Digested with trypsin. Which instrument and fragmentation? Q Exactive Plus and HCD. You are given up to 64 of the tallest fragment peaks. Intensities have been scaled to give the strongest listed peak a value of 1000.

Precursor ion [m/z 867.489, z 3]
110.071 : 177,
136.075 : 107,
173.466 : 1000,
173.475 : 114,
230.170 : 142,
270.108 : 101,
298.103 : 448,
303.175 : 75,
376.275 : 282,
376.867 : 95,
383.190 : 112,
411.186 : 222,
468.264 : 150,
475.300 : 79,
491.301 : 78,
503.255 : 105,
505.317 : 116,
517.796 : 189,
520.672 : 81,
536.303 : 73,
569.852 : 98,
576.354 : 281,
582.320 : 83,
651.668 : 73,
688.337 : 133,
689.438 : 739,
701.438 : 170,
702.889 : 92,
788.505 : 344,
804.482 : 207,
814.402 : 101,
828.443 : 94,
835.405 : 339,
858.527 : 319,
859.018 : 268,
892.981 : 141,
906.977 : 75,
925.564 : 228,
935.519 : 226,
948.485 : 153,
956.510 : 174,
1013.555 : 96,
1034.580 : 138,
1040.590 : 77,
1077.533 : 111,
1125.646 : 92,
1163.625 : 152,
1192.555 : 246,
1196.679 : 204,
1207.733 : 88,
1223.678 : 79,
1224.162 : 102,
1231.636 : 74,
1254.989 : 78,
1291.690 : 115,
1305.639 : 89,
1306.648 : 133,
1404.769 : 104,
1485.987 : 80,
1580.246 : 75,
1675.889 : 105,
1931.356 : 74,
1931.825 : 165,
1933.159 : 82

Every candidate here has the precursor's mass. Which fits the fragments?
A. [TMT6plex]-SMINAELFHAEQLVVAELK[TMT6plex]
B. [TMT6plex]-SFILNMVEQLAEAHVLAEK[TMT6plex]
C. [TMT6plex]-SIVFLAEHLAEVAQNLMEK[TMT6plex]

Choice B, [TMT6plex]-SFILNMVEQLAEAHVLAEK[TMT6plex]. Count of matched b and y ions: 5 for A, 17 for B and 2 for C.

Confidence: near certain
What each peak is: 110.071 imm H, 230.170 whole tag, 376.275 y1, 505.317 y2, 576.354 y3, 689.438 y4, 788.505 y5, 804.482 b5, 906.977 b14(2+), 925.564 y6, 935.519 b6, 956.510 b15(2+), 1034.580 b7, 1125.646 y8, 1163.625 b8, 1196.679 y9, 1291.690 b9, 1404.769 b10, 1675.889 b13